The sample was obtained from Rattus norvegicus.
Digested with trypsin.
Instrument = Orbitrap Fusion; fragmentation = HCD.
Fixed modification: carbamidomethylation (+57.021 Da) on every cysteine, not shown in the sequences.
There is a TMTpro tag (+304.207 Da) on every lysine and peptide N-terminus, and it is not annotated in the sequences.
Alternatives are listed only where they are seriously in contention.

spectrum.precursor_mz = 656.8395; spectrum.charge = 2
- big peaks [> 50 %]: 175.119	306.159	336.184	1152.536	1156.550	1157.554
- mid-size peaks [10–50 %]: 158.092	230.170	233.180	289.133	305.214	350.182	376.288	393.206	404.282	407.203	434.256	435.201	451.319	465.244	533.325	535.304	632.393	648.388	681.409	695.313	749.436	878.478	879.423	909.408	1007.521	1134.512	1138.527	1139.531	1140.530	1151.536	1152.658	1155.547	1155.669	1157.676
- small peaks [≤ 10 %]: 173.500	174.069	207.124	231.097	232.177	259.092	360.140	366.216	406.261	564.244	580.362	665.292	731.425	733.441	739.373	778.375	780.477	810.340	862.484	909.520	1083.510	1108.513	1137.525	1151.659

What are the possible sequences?
ETLTEEMR
Reliability: firm, 99%
Next best: none found

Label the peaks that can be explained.
y2+ 306.159
y1+ 175.119
y3+ 435.201
y7+ 879.423
cleaved tag 305.214
b1+ 434.256
y1-NH3+ 158.092
b3+ 648.388
b5+ 878.478
b6+ 1007.521
b2+ 535.304
y2-NH3+ 289.133
b4+ 749.436
y6+ 778.375
b4-H2O+ 731.425
a1+ 406.261
int TEE 360.140
y5+ 665.292
y4+ 564.244

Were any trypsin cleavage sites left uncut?
No missed sites.

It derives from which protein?
Protein phosphatase 1 regulatory subunit 21 (Ppp1r21, F1LYZ8), residues 711 to 718.